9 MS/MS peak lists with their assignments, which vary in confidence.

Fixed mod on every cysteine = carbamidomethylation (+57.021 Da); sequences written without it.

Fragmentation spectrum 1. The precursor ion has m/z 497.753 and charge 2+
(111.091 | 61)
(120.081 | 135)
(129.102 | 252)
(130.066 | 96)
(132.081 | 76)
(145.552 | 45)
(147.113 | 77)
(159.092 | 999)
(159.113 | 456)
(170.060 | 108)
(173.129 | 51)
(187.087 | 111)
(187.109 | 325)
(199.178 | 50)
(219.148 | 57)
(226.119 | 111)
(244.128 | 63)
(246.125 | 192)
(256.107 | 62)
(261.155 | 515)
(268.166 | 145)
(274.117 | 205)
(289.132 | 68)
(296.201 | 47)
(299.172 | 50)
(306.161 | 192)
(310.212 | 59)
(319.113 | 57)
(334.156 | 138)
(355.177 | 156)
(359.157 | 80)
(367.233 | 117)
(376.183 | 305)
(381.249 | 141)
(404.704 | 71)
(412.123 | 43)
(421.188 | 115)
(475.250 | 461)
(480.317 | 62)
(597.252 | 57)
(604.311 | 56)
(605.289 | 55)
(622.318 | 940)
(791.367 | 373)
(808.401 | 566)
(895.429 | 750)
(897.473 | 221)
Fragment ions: {"147.113": "y1 +K", "261.155": "y2 +N", "376.183": "y3 +D", "475.250": "y4 +V", "622.318": "y5 +F", "808.401": "y6 +W", "404.704": "y6++", "895.429": "y7 +S", "187.109": "b2 +VS", "129.102": "y1-H2O", "244.128": "y2-NH3", "359.157": "y3-NH3", "604.311": "y5-H2O", "605.289": "y5-NH3", "791.367": "y6-NH3", "355.177": "b3-H2O", "159.113": "a2", "246.125": "int(SW-CO)", "256.107": "int(SW-H2O)", "274.117": "int(SW)", "306.161": "int(WF-CO)", "334.156": "int(WF)", "421.188": "int(SWF)", "120.081": "imm(F)", "159.092": "imm(W)"}
Matches:
- VSWFVDNK, 99%

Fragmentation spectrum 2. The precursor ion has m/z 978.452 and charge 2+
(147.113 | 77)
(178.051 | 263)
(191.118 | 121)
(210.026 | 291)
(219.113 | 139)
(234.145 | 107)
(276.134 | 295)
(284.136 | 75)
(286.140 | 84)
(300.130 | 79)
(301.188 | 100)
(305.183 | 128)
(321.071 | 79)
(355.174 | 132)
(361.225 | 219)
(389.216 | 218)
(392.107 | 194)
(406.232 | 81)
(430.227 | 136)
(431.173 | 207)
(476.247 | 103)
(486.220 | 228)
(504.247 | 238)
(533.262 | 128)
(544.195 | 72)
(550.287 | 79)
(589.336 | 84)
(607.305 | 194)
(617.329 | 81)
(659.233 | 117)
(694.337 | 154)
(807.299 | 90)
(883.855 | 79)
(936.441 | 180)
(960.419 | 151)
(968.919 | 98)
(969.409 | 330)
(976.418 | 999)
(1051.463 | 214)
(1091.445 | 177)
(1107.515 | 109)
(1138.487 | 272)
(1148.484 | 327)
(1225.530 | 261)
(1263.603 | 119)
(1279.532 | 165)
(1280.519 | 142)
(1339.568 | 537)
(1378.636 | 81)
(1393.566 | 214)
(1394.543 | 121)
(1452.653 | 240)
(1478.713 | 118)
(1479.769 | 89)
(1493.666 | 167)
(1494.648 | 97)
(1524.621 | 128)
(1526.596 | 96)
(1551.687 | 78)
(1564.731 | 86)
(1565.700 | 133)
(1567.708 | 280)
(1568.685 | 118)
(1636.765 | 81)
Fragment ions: {"147.113": "y1 +K", "234.145": "y2 +S", "305.183": "y3 +A", "406.232": "y4 +T", "550.287": "y6 +GS", "607.305": "y7 +G", "694.337": "y8 +S", "936.441": "y10 +NQ", "1051.463": "y11 +D", "1138.487": "y12 +S", "1225.530": "y13 +S", "1339.568": "y14 +N", "1452.653": "y15 +L", "219.113": "b2 +FA", "276.134": "b3 +G", "389.216": "b4 +L", "504.247": "b5 +D", "617.329": "b6 +L", "533.262": "y6-NH3", "191.118": "a2", "361.225": "a4", "476.247": "a5", "589.336": "a6", "286.140": "int(GLD)"}
Matches:
- FAGLDLNSSDNQSGGSTASK, 99%

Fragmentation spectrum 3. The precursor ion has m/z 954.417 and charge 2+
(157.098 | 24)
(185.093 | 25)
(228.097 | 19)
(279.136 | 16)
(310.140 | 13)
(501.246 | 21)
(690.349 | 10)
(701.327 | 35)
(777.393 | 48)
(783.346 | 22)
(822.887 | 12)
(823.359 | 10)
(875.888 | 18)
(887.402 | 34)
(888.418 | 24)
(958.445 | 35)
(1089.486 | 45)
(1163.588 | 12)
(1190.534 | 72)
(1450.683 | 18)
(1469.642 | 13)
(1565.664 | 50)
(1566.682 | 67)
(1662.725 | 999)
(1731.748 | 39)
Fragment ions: {"501.246": "y3 +YYR", "701.327": "y5 +AE", "887.402": "y6 +W", "958.445": "y7 +A", "1089.486": "y8 +M", "1190.534": "y9 +T", "1565.664": "y12 +PDY", "783.346": "y12++", "1662.725": "y13 +P", "823.359": "y13-NH3++", "1731.748": "y14-H2O", "228.097": "b3-H2O", "157.098": "int(SP-CO)", "185.093": "int(SP)", "310.140": "int(PPD)"}
Matches:
- ASSPPDYTMAWAEYYR, 99%

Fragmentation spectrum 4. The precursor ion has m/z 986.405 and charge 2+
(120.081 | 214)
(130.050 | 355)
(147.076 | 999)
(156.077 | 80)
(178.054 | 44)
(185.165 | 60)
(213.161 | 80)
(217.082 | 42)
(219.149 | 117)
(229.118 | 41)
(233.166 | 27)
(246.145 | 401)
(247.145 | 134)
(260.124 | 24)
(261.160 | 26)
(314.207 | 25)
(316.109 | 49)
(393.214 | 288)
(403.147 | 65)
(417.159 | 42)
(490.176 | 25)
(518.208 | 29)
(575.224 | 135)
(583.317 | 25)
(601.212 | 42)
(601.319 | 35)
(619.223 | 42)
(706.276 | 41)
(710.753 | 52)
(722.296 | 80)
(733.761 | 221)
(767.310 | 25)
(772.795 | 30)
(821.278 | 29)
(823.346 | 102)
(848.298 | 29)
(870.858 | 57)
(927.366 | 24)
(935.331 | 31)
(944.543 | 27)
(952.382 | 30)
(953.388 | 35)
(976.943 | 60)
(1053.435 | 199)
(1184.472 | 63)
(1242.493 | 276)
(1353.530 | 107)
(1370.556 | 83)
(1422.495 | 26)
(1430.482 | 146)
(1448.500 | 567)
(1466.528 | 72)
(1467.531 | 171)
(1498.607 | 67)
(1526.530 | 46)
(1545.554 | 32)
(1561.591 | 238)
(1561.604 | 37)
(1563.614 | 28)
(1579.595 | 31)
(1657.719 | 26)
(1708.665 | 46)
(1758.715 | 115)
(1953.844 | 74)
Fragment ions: {"147.076": "y1 +Q", "246.145": "y2 +V", "393.214": "y3 +F", "217.082": "b2 +TD", "403.147": "b4 +AD", "490.176": "b5 +S", "619.223": "b6 +E", "821.278": "b8 +SD", "935.331": "b9 +N", "1466.528": "b14", "1579.595": "b15 +I", "130.050": "y1-NH3", "229.118": "y2-NH3", "601.212": "b6-H2O", "1448.500": "b14-H2O", "1561.591": "b15-H2O", "1708.665": "b16-H2O", "260.124": "a3", "219.149": "int(FV-CO)", "233.166": "int(IF-CO)", "247.145": "int(FV)", "261.160": "int(IF)", "120.081": "imm(F)"}
Matches:
- TDADSESDNSDNNTIFVQ, 99%

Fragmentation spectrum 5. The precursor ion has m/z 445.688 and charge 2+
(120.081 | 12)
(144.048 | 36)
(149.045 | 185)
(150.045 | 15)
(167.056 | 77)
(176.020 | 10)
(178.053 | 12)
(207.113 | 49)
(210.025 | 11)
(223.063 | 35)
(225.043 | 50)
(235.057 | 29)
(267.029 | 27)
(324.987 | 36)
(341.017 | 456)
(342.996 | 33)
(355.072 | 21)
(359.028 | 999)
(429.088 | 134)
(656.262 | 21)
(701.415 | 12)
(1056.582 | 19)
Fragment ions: {"656.262": "y5", "207.113": "a2", "120.081": "imm(F)"}
Matches:
- SFYSSHY, 50%

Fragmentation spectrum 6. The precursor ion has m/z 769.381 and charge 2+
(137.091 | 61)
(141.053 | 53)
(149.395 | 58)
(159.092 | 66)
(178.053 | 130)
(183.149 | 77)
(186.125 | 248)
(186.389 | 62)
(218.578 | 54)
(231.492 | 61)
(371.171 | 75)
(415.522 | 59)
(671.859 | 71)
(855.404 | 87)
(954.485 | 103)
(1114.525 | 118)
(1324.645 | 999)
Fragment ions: {"855.404": "y7", "954.485": "y8 +V", "1114.525": "y9 +C", "1324.645": "y11 +PL", "186.125": "a2"}
Matches:
- NVPLCVTEETFTK, 85%

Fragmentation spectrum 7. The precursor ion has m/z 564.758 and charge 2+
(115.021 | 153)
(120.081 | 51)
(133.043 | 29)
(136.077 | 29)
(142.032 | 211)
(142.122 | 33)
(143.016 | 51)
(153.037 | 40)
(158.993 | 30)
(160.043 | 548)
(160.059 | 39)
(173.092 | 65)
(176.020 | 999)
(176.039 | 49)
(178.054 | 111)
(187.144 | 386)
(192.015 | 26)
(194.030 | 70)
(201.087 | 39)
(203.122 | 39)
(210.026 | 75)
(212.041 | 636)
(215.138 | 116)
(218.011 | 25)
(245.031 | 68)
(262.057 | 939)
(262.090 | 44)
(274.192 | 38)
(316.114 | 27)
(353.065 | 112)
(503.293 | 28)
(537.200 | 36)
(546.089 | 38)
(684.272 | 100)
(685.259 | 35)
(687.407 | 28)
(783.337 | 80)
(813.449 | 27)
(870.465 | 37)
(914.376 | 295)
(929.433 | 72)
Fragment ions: {"537.200": "y4", "684.272": "y5 +F", "783.337": "y6 +V", "914.376": "y7 +M", "215.138": "b2 +TI", "187.144": "a2", "120.081": "imm(F)", "133.043": "imm(C(cam))"}
Matches:
- TIMVFCDDK, 60%

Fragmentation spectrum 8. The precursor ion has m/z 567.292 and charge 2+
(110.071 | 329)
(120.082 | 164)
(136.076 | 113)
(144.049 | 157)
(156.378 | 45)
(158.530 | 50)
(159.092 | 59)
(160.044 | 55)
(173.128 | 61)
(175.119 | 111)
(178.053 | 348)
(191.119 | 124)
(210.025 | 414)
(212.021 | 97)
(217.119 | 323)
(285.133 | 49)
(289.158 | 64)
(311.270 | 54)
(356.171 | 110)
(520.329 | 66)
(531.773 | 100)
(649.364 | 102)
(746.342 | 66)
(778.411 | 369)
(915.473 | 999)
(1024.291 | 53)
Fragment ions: {"175.119": "y1 +R", "520.329": "y4 +FVV", "649.364": "y5 +E", "778.411": "y6 +E", "915.473": "y7 +H", "531.773": "y8++ +F", "356.171": "b3 +AFH", "191.119": "a2", "285.133": "int(FH)", "110.071": "imm(H)", "120.082": "imm(F)"}
Matches:
- AFHEEFVVR, 99%

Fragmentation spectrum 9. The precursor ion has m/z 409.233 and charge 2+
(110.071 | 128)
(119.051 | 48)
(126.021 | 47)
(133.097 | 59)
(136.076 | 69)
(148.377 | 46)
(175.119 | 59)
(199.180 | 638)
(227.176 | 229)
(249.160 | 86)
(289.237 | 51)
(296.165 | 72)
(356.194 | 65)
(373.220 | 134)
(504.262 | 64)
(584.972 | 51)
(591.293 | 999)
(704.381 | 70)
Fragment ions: {"175.119": "y1 +R", "373.220": "y3 +PT", "504.262": "y4 +M", "591.293": "y5 +S", "704.381": "y6 +L", "227.176": "b2 +LL", "356.194": "y3-NH3", "199.180": "a2"}
Matches:
- LLSMPTR, 99%

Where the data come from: The specimen is from Homo sapiens. 293T cells expressing HA- or Flag-tagged ZMYND8, ubiquitin and SPOP; anti-HA/anti-Flag agarose pull-down, SDS elution, trypsin digestion; EASY-nLC 1200 reversed-phase nanoLC, Orbitrap Exploris 480, HCD MS/MS, data-dependent acquisition. The peptides come from proteins digested with trypsin. Where isotope peaks gave a fragment's charge, it was converted to its singly charged m/z.